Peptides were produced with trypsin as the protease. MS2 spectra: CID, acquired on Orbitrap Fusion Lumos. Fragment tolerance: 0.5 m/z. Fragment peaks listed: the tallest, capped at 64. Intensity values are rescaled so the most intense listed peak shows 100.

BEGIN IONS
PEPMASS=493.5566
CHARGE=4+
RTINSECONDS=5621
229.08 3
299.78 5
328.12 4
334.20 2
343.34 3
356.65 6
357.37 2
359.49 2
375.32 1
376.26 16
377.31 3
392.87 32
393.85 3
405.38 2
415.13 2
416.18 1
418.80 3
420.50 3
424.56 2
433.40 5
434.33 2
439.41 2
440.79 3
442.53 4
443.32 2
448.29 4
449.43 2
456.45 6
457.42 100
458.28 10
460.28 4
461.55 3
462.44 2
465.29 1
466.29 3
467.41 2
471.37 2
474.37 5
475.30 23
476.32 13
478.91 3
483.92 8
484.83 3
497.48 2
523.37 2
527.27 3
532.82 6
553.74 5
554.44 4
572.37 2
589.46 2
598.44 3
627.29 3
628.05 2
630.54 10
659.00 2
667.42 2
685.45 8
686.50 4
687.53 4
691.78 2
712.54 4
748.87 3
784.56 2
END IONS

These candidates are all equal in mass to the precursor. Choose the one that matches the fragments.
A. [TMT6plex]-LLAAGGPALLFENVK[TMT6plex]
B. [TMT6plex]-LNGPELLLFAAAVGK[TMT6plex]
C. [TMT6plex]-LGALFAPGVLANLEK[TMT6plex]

Choose A, [TMT6plex]-LLAAGGPALLFENVK[TMT6plex].

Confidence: confident
Peaks accounted for: b1 (343.34) | y1 (376.26) | y1 isotope (377.31) | b2 (456.45) | y2-H2O (457.42) | y2-H2O isotope (458.28) | y2 (475.30) | b3 (527.27) | b4 (598.44) | y9²⁺ (630.54) | y10²⁺ (659.00) | y11²⁺ (687.53) | b6 (712.54)